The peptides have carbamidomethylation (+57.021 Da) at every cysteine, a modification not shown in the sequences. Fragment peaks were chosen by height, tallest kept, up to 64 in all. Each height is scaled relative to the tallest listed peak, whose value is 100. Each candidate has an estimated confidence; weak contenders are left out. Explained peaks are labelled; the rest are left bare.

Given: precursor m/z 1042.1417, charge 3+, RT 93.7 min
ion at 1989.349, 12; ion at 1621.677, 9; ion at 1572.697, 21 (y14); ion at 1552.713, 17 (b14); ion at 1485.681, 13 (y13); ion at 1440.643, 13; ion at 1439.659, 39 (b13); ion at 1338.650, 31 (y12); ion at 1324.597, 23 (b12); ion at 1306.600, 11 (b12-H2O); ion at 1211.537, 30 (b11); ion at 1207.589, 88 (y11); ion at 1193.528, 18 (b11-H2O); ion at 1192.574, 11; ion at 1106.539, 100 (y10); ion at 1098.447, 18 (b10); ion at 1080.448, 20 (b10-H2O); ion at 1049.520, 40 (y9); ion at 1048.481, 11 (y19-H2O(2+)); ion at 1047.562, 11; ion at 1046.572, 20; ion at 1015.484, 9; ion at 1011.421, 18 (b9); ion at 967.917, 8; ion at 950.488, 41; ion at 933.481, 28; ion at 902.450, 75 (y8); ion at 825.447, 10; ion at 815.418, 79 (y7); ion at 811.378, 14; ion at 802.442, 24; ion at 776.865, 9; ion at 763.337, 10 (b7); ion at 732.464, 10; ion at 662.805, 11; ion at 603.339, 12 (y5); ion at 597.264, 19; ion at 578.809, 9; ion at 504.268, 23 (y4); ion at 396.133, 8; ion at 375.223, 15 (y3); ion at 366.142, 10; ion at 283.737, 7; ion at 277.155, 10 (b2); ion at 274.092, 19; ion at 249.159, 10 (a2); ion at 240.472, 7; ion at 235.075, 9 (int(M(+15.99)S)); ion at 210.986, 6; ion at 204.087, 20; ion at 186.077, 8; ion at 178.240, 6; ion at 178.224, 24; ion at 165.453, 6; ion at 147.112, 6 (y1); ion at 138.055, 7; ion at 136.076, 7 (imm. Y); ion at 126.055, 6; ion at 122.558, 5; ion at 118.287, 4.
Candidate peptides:
1) YLGDQDATM(+15.99)SILDISM(+15.99)MTGFSPDVEDLK	0.85
2) YLGDQDATM(+15.99)SILDISMM(+15.99)TGFSPDVEDLK	0.15
PTMs: oxidation on M9 and oxidation on M16 | Chemical formula: C133H210N30O50S3 | Intensity explained: 65% | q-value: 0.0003 | Taxon: Bos taurus | Observed mass: 3123.403 Da | Residues whose order the peaks leave open: Y1-L2, G3-A7, T8-M9, P22-D23, D26-L27

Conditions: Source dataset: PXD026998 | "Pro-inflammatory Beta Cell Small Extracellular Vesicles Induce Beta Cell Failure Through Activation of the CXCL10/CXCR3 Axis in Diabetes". The material is from Mus musculus. The study examines how small extracellular vesicles released by pancreatic beta cells exposed to pro-inflammatory cytokines affect beta-cell function and islet inflammation. Proteomics compared small EVs from cytokine-treated and untreated MIN6 mouse beta cells. Pelleted small EVs lysed in 2% SDS, BCA quantified, trypsin digested overnight; nanoLC-MS/MS on Orbitrap Fusion Lumos in data-dependent mode; MaxQuant/Andromeda search against mouse SwissProt, label-free with match between runs. Sample conditions: strain: MIN6; material: small extracellular vesicles from beta cells. The digest was prepared with trypsin. Instrument = Orbitrap Fusion Lumos; fragmentation = HCD.